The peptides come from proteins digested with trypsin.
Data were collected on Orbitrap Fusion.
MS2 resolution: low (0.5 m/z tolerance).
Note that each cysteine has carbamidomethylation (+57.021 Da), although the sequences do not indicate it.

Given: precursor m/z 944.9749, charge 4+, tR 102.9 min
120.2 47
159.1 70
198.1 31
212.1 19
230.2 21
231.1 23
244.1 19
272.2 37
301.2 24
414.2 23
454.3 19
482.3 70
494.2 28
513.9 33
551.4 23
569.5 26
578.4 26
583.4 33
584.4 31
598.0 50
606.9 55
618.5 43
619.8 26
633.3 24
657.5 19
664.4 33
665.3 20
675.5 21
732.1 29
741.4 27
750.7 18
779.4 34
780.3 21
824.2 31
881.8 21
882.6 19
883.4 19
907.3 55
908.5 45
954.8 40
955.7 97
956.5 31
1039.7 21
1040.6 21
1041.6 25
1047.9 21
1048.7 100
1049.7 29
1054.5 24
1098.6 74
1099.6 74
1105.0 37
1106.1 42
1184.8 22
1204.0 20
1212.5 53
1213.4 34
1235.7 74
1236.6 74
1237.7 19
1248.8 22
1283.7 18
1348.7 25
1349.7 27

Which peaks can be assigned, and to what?
| m/z | ion |
|---|---|
| 272.2 | y2 |
| 482.3 | y4 |
| 583.4 | y5 |
| 1041.6 | y10 |
| 1098.6 | y11 |
| 1235.7 | y12 |
| 618.5 | y12(2+) |
| 1348.7 | y13 |
| 824.2 | y16(2+) |
| 1047.9 | y19(2+) |
| 1105.0 | y20(2+) |
| 212.1 | b4(2+) |
| 494.2 | b5 |
| 551.4 | b6 |
| 664.4 | b7 |
| 779.4 | b8 |
| 907.3 | b9 |
| 454.3 | b9(2+) |
| 1054.5 | b10 |
| 578.4 | b11(2+) |
| 606.9 | b12(2+) |
| 1283.7 | b13 |
| 954.8 | y9 or y18(2+) |
| 1212.5 | b12 or y23(2+) |
| 120.2 | imm. F |
| 159.1 | imm. W |
| 780.3 | b8 isotope |
| 1349.7 | y13 isotope |

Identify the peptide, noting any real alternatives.
AVDHAGIDQFTGAAGSALWFDANLLHGSGSNITPLPR
Certainty: 99%